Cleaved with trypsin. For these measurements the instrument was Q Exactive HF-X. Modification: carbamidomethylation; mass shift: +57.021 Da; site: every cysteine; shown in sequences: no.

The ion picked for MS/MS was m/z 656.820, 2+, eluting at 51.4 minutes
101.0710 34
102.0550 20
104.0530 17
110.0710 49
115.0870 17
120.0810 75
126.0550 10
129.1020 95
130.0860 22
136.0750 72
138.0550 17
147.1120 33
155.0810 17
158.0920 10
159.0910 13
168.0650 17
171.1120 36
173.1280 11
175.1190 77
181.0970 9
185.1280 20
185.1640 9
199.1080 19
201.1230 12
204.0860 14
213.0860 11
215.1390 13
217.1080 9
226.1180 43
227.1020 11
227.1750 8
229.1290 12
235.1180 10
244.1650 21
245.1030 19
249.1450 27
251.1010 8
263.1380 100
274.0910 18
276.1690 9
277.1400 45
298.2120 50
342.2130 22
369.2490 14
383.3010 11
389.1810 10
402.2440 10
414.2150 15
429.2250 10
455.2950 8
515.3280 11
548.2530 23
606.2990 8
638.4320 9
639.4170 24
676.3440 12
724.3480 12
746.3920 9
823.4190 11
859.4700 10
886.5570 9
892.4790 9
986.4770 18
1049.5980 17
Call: TPQYFKPGMPF
P(correct): 99%
PTMs: none
Chemical formula: C64H89N13O15S
Calculated mass: 1311.6322 Da
Intensity explained: 32%
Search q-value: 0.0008
Observed mass: 1311.625 Da
Peak identities: immonium Q = 101.07 | immonium M = 104.05 | immonium F = 120.08 | immonium Y = 136.08 | a2 = 171.11 | b2-H2O = 181.10 | b2 = 199.11 | y2 = 263.14 | PQY internal = 389.18 | KPGM internal = 414.22 | y5 = 548.25 | y10²⁺ = 606.30 | y6 = 676.34 | y7 = 823.42 | y8 = 986.48